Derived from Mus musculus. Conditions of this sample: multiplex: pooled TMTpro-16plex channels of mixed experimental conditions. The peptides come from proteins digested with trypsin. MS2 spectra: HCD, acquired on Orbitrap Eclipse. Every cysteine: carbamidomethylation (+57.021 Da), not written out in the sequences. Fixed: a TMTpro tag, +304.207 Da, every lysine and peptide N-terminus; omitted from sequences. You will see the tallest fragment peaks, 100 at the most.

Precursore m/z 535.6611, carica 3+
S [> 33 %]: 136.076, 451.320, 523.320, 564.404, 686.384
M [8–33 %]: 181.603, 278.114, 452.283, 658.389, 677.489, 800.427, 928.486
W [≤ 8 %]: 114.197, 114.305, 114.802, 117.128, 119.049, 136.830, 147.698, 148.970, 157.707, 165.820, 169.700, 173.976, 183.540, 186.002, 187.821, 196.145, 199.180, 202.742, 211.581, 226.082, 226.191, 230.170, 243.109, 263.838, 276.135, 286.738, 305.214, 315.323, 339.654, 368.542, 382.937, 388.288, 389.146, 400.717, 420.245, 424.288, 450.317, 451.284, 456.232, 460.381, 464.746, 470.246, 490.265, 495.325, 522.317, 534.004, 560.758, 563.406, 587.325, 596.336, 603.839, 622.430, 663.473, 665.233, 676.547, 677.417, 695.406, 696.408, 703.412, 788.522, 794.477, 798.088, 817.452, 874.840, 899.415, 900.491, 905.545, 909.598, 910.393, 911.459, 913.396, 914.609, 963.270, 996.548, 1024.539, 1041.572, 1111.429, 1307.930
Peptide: FAYNQLIK, probability 0.99
Monoisotopic mass: 1603.9583 Da
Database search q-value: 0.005
Protein match: Collagen alpha-2(VI) chain (Col6a2, Q02788)
Residues: 724-731
Organism: Mus musculus
Residues the ladder does not order: none
Explained peaks: 451.32 = y_1 +K; 564.40 = y_2 +I; 677.49 = y_3 +L; 452.28 = b_1 +F; 523.32 = b_2 +A; 686.38 = b_3 +Y; 800.43 = b_4 +N; 928.49 = b_5 +Q; 1041.57 = b_6 +L; 788.52 = y_4-17; 911.46 = b_5-17; 1024.54 = b_6-17; 424.29 = a_1; 495.33 = a_2; 658.39 = a_3; 900.49 = a_5; 243.11 = int(NQ); 278.11 = int(YN); 136.08 = imm. Y; 305.21 = intact tag